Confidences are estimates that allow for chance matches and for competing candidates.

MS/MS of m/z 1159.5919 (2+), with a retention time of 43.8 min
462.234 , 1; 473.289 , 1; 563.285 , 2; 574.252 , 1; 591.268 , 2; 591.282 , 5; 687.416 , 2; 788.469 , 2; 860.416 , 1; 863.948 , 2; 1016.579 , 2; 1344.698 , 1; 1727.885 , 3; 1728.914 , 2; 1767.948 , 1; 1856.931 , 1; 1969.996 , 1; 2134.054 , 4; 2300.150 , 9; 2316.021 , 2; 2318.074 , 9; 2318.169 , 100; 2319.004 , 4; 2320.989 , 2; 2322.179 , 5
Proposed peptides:
  IAYNEPATNGDGVN[+0.9840]LTTIQGIR (85%)
Modified residues: deamidation on N14
Chemical formula: C99H160N28O36
Precursor error: +6.1 ppm
Protein match: T9SS C-terminal target domain-containing protein (D1632_04700, A0A3M7LCL1)
Position in protein: 300-321
Taxon: Chryseobacterium nematophagum
Fragment ions: b4 (462.234), y4 (473.289), a5 (563.285), b5-NH3 (574.252), b5 (591.282), y6 (687.416), y7 (788.469), b8 (860.416), y9 (1016.579), y13 (1344.698), y17 (1727.885), y18 (1856.931), y20 (2134.054), precursor (2318.169)

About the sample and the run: The sample originates from Chryseobacterium nematophagum. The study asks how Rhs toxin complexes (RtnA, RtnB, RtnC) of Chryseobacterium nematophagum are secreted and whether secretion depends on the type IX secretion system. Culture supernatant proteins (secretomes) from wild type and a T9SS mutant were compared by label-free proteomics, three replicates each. Sample conditions: material: culture supernatant (secreted proteins); genotype: wild type; time: overnight culture; extract: TCA precipitation. Proteins were digested with trypsin. MS/MS acquired on timsTOF HT.